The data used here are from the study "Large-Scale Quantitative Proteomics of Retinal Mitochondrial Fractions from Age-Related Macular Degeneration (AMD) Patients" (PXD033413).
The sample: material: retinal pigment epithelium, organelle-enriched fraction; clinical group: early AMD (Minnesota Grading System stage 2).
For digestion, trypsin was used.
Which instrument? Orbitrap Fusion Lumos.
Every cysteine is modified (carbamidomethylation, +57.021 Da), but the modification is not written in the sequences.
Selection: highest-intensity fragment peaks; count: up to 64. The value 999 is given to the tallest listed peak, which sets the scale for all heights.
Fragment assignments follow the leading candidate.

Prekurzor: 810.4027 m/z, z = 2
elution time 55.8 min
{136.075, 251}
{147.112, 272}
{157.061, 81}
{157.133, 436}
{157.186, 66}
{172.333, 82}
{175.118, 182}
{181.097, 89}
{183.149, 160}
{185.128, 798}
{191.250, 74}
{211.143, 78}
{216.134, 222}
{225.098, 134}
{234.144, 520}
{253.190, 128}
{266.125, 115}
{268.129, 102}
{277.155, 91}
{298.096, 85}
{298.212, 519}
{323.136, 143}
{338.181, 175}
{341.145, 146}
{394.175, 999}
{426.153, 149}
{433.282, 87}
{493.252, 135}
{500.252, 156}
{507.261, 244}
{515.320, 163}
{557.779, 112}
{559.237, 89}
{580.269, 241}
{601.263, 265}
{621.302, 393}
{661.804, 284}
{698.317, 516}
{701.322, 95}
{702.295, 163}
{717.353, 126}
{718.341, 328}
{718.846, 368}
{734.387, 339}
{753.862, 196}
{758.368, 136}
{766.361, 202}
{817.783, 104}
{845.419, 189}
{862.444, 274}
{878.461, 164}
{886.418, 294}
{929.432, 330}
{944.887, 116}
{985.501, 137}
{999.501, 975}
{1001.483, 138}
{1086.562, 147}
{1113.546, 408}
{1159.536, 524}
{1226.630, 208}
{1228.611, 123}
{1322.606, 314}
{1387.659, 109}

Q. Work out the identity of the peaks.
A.
  147.112 y1
  234.144 y2
  394.175 y3
  507.261 y4
  734.387 y6
  862.444 y7
  1159.536 y9
  580.269 y9++
  1322.606 y10
  661.804 y10++
  718.341 y11++
  753.862 y12++
  185.128 b2
  298.212 b3
  621.302 b5
  758.368 b6
  886.418 b7
  999.501 b8
  500.252 b8++
  1113.546 b9
  1226.630 b10
  216.134 y2-H2O
  717.353 y6-NH3
  845.419 y7-NH3
  157.133 a2
  266.125 int HQ
  277.155 int LY
  298.096 int CH
  426.153 int CHQ
  493.252 int HQLN
  136.075 imm(Y)
  718.846 y11++ isotope

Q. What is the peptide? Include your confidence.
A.
  IALYCHQLNICSK, probability 0.99